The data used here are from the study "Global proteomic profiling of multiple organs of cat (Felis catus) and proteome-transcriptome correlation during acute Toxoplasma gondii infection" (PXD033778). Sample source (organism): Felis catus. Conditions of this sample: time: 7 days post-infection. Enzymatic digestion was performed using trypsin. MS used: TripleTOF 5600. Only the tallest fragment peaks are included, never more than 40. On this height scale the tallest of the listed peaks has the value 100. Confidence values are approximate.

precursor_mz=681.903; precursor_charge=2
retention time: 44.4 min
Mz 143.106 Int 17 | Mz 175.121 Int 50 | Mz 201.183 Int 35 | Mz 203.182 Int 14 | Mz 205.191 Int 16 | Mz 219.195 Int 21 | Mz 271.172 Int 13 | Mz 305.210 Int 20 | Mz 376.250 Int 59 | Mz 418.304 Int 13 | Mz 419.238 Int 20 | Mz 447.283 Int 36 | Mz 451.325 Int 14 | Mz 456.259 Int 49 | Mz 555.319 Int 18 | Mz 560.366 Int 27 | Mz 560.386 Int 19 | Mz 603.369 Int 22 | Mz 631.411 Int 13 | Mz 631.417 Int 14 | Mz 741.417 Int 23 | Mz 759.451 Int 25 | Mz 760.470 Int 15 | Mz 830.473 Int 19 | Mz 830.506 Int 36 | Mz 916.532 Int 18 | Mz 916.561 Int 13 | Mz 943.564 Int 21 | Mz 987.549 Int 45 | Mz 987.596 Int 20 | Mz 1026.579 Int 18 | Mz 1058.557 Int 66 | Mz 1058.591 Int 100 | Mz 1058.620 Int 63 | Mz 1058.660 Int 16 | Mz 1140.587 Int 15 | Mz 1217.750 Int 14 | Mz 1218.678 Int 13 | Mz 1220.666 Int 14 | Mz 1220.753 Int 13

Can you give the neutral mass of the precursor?
The expression (m/z − 1.00728) × 2 evaluates to 1361.791 Da.

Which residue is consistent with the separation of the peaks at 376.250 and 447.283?
A difference of 71.033 is observed; it matches alanine (A), residue mass 71.037.

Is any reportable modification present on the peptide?
Yes, record an iTRAQ 8-plex tag on the N-terminus.

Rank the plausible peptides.
[+304.2054]-AAGVVLEMIR
Chance of being right: 99%
Next best: n/a

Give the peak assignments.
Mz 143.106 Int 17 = unassigned | Mz 175.121 Int 50 = y1 | Mz 201.183 Int 35 = unassigned | Mz 203.182 Int 14 = unassigned | Mz 205.191 Int 16 = unassigned | Mz 219.195 Int 21 = unassigned | Mz 271.172 Int 13 = y2-NH3 | Mz 305.210 Int 20 = intact tag | Mz 376.250 Int 59 = b1 | Mz 418.304 Int 13 = unassigned | Mz 419.238 Int 20 = y3 | Mz 447.283 Int 36 = b2 | Mz 451.325 Int 14 = unassigned | Mz 456.259 Int 49 = unassigned | Mz 555.319 Int 18 = unassigned | Mz 560.366 Int 27 = unassigned | Mz 560.386 Int 19 = unassigned | Mz 603.369 Int 22 = b4 | Mz 631.411 Int 13 = unassigned | Mz 631.417 Int 14 = unassigned | Mz 741.417 Int 23 = unassigned | Mz 759.451 Int 25 = unassigned | Mz 760.470 Int 15 = unassigned | Mz 830.473 Int 19 = unassigned | Mz 830.506 Int 36 = unassigned | Mz 916.532 Int 18 = y8 | Mz 916.561 Int 13 = unassigned | Mz 943.564 Int 21 = unassigned | Mz 987.549 Int 45 = y9 | Mz 987.596 Int 20 = unassigned | Mz 1026.579 Int 18 = unassigned | Mz 1058.557 Int 66 = unassigned | Mz 1058.591 Int 100 = unassigned | Mz 1058.620 Int 63 = unassigned | Mz 1058.660 Int 16 = unassigned | Mz 1140.587 Int 15 = unassigned | Mz 1217.750 Int 14 = unassigned | Mz 1218.678 Int 13 = unassigned | Mz 1220.666 Int 14 = unassigned | Mz 1220.753 Int 13 = unassigned

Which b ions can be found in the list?
b1, b2 and b4.